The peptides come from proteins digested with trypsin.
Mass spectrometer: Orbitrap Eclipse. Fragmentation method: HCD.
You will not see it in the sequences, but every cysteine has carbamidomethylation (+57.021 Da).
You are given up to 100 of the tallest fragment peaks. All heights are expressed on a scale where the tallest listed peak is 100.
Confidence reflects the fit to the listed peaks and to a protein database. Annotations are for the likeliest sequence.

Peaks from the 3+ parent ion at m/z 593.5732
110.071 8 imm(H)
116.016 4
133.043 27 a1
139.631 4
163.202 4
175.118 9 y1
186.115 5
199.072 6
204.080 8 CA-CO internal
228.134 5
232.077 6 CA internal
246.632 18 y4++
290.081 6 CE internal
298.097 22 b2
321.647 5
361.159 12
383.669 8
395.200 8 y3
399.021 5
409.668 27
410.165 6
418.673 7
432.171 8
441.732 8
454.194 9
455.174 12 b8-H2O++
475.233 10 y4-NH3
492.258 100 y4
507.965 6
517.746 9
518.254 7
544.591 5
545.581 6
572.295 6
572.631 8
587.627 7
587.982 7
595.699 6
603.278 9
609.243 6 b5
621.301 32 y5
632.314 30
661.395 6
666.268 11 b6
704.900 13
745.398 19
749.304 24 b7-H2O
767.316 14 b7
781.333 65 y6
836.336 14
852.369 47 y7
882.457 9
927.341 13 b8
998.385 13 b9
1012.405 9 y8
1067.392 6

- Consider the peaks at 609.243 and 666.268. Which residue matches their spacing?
  That is a gap of 57.025, so it matches glycine (G) (residue mass 57.021).

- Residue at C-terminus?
  Arginine, written R.

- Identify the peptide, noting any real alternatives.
  CHPVDGTCACEPGYR
Certainty: 99%
Also possible: none close

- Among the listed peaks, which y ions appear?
  y1, y3, y4, y5, y6, y7 and y8.